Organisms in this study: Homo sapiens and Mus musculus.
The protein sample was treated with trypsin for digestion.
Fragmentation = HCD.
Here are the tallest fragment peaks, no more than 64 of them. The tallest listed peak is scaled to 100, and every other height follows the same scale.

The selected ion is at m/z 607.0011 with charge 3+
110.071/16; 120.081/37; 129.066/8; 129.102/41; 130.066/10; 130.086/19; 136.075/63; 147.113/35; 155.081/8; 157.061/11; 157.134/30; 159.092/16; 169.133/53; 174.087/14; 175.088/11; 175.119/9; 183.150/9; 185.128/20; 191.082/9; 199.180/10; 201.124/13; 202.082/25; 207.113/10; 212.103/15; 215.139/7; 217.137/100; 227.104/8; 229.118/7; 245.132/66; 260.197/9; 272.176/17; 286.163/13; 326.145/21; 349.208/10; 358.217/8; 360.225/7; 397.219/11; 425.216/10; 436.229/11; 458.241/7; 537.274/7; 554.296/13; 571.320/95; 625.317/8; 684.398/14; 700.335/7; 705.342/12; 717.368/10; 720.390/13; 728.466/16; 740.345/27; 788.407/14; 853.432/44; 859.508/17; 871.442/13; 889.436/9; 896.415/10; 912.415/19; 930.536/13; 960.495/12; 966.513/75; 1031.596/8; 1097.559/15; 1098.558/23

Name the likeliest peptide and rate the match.
QARPTYATAMLQNLLK [99%]

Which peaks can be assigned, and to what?
129.102 y(1)-H2O, 130.086 y(1)-NH3, 136.075 imm(Y), 147.113 y(1), 260.197 y(2), 436.229 b(4)-NH3, 537.274 b(5)-NH3, 700.335 b(6)-NH3, 717.368 b(6), 728.466 y(6), 788.407 b(7), 859.508 y(7), 871.442 b(8)-H2O, 930.536 y(8), 960.495 b(9), 1031.596 y(9)

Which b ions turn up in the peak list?
b6, b7 and b9.

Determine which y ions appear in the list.
y1, y2, y6, y7, y8 and y9.

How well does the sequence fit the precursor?
The theoretical value, m/z 607.0013, yields a relative error of -0.4 ppm.

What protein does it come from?
Unconventional myosin-VI (Myo6, Q64331, Mus musculus), residues 1247 to 1262.